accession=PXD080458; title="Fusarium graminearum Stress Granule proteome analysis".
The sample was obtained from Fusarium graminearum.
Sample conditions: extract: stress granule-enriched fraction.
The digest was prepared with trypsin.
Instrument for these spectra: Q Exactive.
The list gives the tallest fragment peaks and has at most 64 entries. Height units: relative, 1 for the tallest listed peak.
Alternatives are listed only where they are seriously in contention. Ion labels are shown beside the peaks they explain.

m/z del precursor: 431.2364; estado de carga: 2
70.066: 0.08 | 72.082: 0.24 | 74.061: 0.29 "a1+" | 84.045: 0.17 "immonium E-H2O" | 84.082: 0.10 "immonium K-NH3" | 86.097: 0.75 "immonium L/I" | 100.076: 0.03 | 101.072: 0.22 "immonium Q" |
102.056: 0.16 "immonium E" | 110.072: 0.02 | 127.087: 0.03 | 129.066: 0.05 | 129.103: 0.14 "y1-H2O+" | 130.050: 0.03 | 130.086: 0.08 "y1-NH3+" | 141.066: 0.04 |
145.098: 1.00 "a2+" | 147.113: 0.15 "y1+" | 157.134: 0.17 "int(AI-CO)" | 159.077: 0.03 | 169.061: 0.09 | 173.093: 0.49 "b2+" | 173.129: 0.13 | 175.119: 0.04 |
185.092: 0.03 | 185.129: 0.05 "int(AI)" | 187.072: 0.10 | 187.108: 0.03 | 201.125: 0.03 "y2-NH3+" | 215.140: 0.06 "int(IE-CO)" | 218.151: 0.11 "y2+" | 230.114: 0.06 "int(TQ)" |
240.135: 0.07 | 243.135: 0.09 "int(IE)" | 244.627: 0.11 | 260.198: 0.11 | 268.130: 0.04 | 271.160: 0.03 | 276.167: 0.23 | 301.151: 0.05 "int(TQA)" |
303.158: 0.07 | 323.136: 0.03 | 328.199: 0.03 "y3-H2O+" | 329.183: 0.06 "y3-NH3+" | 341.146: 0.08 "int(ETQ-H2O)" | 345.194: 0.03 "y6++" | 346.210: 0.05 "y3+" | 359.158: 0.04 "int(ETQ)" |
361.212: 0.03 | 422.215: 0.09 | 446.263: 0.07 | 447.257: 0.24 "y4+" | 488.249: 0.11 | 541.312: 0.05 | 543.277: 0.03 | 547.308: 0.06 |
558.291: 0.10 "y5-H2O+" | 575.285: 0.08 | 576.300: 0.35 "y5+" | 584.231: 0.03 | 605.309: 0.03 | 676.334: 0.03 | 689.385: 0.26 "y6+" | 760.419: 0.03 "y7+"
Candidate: TAIETQAK
Conf.: confident
Could also be: none
Modified residues: none; Chemical formula: C36H64N10O14; Monoisotopic mass: 860.4603 Da; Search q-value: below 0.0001; Protein match: Thioredoxin domain-containing protein (FUG_LOCUS580593, A0A2H3FU57); Position in protein: 107-114; Order not fixed by the main ion series: none